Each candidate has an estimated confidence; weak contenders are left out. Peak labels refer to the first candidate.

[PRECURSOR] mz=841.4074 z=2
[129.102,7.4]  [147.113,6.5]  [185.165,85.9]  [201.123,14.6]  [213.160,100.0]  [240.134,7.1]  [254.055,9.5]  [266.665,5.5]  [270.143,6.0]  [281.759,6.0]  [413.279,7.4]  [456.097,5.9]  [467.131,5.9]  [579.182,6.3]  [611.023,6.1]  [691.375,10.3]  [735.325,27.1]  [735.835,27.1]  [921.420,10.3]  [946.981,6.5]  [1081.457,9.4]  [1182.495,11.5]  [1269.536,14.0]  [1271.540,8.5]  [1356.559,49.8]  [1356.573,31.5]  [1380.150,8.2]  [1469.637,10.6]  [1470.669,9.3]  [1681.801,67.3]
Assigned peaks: y1 = 147.113, y6 = 691.375, y8 = 921.420, y9 = 1081.457, y10 = 1182.495, y11 = 1269.536, y12 = 1356.573, y13 = 1469.637, y13(2+) = 735.325, b2 = 213.160, b4 = 413.279, y1-H2O = 129.102, a2 = 185.165, precursor = 1681.801, LS internal = 201.123
Peptide: LVLSSTC(+57.02)DDSSNKQK (99%)
Modifications: carbamidomethylation on C7 | Chemical formula: C67H116N20O28S | Theoretical neutral mass: 1680.7989 Da | Error: +0.8 ppm | Explained intensity: 71% | Bonds covered: 8 of 14 | Protein match: Uncharacterized protein (NEMVEDRAFT_v1g198667, A7RL30) | Residues: 1418-1432 | Order not fixed by the main ion series: L1-V2, S10-Q14

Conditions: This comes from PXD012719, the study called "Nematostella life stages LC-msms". The sample was prepared from Nematostella vectensis. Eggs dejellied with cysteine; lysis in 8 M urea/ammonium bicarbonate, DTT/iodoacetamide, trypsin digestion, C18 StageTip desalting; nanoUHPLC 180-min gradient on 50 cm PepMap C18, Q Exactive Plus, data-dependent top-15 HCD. Digestion protease: trypsin. The peak lists were processed by MaxQuant, which moves fragments of known charge to their 1+ m/z.